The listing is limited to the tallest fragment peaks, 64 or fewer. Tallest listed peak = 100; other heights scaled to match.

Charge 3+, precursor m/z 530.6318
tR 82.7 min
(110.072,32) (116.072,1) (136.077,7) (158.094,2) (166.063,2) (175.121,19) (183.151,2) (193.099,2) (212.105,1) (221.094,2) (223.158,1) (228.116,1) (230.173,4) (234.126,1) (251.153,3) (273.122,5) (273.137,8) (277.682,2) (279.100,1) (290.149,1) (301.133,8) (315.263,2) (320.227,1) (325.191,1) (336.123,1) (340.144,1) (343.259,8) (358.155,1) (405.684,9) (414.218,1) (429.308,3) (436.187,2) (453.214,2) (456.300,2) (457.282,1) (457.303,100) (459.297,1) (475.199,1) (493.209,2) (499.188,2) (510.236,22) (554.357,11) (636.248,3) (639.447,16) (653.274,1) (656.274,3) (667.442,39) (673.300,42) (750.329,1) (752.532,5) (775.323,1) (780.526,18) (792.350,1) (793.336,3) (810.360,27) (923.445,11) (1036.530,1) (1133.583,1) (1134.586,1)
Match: (tmt)-LNPLIHYGYDR
How sure: almost certain
Mods: a TMT 6/10/11-plex tag on the N-terminus
Formula: C71[13C]4H113N18[15N]O19
Monoisotopic mass: 1588.8565 Da
Explained intensity: 95%
From protein: Tryptophan synthase alpha chain (trpA, B8FVH7)
Organism: Desulfitobacterium hafniense
Termini: one end was not made by the enzyme
Peaks accounted for: 175.12 = y1; 290.15 = y2; 453.21 = y3; 510.24 = y4; 673.30 = y5; 810.36 = y6; 405.68 = y6^2; 923.45 = y7; 1036.53 = y8; 1133.58 = y9; 343.26 = b1; 457.30 = b2; 554.36 = b3; 667.44 = b4; 780.53 = b5; 459.30 = b6^2; 158.09 = y1-17; 273.12 = y2-17; 436.19 = y3-17; 493.21 = y4-17; 656.27 = y5-17; 792.35 = y6-18; 793.34 = y6-17; 315.26 = a1; 429.31 = a2; 639.45 = a4; 752.53 = a5; 193.10 = YG-28 internal; 212.11 = NP internal; 221.09 = YG internal; 223.16 = IH-28 internal; 251.15 = IH internal; 273.14 = HY-28 internal; 279.10 = YD internal; 301.13 = HY internal; 325.19 = NPL internal; 336.12 = GYD internal; 358.16 = HYG internal; 414.22 = IHY internal; 499.19 = YGYD internal; 110.07 = Imm-H; 136.08 = Imm-Y; 230.17 = tag ion; 1134.59 = y9 isotope

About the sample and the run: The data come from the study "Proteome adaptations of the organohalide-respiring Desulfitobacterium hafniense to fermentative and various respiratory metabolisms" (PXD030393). Sample: Desulfitobacterium hafniense DCB-2. Conditions of this sample: strain: DCB-2; material: cells; extract: OFF-Gel peptide fraction; fraction: 09. The proteins underwent trypsin digestion. Fragment spectra were generated by HCD and measured on Orbitrap Fusion Lumos.